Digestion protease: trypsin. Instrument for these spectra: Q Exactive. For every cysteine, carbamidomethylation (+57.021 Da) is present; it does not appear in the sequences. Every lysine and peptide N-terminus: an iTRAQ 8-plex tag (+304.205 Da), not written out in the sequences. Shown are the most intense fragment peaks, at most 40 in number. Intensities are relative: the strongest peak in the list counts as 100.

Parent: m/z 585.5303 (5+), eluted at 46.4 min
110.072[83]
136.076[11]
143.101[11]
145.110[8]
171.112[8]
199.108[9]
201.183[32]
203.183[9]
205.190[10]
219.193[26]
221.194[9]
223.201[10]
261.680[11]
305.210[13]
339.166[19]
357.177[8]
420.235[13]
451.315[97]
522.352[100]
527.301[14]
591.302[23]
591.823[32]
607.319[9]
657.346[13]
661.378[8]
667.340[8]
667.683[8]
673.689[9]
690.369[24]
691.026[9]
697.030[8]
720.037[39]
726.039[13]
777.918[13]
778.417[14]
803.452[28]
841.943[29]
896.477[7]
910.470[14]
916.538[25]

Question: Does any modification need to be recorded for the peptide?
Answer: No modification to report.

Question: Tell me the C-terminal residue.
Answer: Lysine (K)

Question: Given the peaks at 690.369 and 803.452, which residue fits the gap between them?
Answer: A gap of 113.083 fits leucine or isoleucine (L/I), residue mass 113.084.

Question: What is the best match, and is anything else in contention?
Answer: DGNVLLHEMQIQHPTASLIAK (99%)

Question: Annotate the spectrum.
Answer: 110.072 is immonium H; 171.112 is internal-PT-CO; 199.108 is internal-PT; 261.680 is y2^2; 305.210 is cleaved tag; 357.177 is internal-PTAS; 420.235 is b1; 451.315 is y1; 522.352 is y2; 527.301 is b7^2; 591.302 is b3; 591.823 is b8^2; 607.319 is b13^3; 657.346 is b9^2; 690.369 is b4; 697.030 is b16^3; 726.039 is b17^3; 777.918 is b11^2; 778.417 is b11^2 13C; 803.452 is b5; 841.943 is b12^2; 910.470 is b13^2; 916.538 is b6

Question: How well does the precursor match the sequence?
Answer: m/z (calc) = 585.5315; error = -2.0 ppm.

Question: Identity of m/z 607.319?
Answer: The peak at m/z 607.319 comes from b13^3, that is, the first 13 residues (DGNVLLHEMQIQH), charge 3+.